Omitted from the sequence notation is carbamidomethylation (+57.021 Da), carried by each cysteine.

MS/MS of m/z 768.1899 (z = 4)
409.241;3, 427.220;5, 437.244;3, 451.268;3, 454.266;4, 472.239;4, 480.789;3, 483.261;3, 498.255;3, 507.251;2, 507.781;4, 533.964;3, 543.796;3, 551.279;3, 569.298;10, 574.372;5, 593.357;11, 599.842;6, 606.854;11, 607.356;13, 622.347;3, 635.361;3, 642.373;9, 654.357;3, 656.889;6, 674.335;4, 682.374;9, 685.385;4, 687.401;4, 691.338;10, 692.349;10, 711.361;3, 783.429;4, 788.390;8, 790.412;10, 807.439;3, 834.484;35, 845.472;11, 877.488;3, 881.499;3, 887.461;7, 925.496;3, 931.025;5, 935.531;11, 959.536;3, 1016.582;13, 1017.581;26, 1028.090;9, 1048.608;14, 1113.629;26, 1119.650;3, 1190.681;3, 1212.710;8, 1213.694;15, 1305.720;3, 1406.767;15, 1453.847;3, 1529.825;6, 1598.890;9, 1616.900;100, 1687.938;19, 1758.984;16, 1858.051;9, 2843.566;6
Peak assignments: y5 (574.37) | y7 +PY (834.48) | y8 +T (935.53) | y9 +L (1048.61) | y10 +A (1119.65) | y11 +A (1190.68) | y12 +D (1305.72) | y13 +T (1406.77) | y15 +PL (1616.90) | y16 +A (1687.94) | y17 +A (1758.98) | y18 +V (1858.05) | y20+++ +PV (685.39) | y24+++ (845.47) | y27 +VPI (2843.57) | b9 (1016.58) | b10 +P (1113.63) | b11 +V (1212.71) | b11++ (606.85) | b14 +VAA (1453.85) | y15-H2O (1598.89) | internal-PLTD (427.22) | internal-PLTDA (498.26) | internal-PLTDAA (569.30) | internal-PIHDLD (691.34) | b11++ iso1 (607.36)
Interpretation: LLVPIHDLDPVVAAPLTDAALTPYSAIKR (0.99)
Mods: none; Precursor error: +1.0 ppm; Cleavages seen: 16 of 28; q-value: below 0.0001; From protein: alcohol dehydrogenase (SAMN05444388_11243, A0A1M5TUD4); Residues: 132-160; Protein's organism: Flavobacterium johnsoniae; Order not shown by the fragments: V3-I5, H6-D9, P15-L16, P23-Y24, S25-R29

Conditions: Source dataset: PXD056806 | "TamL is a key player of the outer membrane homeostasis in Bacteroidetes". The sample comes from Flavobacterium johnsoniae. Sample details: medium: CYE medium. Proteins were subjected to digestion with trypsin. The peptides were measured on timsTOF Pro.